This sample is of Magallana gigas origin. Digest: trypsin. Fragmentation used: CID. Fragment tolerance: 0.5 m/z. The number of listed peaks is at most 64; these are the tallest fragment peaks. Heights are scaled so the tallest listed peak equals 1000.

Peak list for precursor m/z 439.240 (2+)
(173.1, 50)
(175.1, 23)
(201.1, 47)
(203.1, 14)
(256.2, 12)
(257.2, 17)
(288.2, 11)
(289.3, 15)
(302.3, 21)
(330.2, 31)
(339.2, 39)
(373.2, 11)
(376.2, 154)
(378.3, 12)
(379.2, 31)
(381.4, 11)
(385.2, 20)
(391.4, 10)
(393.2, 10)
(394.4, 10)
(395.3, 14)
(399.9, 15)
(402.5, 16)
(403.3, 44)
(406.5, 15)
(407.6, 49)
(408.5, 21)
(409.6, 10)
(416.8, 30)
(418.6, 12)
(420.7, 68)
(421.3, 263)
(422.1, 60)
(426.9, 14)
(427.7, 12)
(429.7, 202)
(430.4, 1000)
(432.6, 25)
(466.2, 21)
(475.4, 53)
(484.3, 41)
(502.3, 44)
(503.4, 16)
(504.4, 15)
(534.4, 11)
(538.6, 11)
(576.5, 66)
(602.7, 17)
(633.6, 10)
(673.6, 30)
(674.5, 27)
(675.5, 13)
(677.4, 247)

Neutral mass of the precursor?
Taking the proton mass 1.00728 off the m/z and then multiplying by 2 gives 876.465 Da.

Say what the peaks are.
y1 +R: 175.1
y3 +SN: 376.2
y4 +V: 475.4
y5 +T: 576.5
y6 +T: 677.4
b2 +SL: 201.1
b3 +T: 302.3
b4 +T: 403.3
b5 +V: 502.3
b5-H2O: 484.3
a2: 173.1
precursor-H2O++: 430.4
b5 13C: 503.4

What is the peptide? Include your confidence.
SLTTVSNR (confidence 0.99)

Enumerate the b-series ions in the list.
b2, b3, b4 and b5.

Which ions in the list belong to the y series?
y1, y3, y4, y5 and y6.

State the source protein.
Protocadherin Fat 4 (CGI_10015666, K1PTY5), residues 4226 to 4233; the same sequence is also encoded elsewhere (other genes: 1).